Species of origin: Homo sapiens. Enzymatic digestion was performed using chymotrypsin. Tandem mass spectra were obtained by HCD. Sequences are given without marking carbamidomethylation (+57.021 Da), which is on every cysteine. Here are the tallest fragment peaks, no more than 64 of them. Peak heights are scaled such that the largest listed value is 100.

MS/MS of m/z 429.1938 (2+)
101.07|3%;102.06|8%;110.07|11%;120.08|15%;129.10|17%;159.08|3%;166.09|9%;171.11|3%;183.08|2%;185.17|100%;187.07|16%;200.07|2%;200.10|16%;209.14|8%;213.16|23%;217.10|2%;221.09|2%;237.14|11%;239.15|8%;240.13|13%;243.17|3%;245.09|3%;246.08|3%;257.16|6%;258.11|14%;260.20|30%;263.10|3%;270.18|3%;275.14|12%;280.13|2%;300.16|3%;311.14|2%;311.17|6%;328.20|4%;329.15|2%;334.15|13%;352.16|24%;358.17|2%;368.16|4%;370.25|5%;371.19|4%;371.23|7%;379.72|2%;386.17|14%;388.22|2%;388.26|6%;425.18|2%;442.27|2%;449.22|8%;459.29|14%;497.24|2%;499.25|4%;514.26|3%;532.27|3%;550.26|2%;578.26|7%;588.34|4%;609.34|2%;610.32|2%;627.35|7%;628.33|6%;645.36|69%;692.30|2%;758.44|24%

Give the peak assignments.
166.09 = y1 +F, 280.13 = y2 +N, 237.14 = b2 +HV, 352.16 = b3 +D, 449.22 = b4 +P, 578.26 = b5 +E, 692.30 = b6 +N, 263.10 = y2-NH3, 334.15 = b3-H2O, 209.14 = a2, 550.26 = a5, 102.06 = imm(E), 110.07 = imm(H), 120.08 = imm(F)

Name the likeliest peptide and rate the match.
#1 HVDPENF 98%

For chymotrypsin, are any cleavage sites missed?
No missed sites.

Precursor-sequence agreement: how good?
The error is +1.8 ppm relative to the theoretical m/z of 429.1930.

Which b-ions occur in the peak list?
b2, b3, b4, b5 and b6.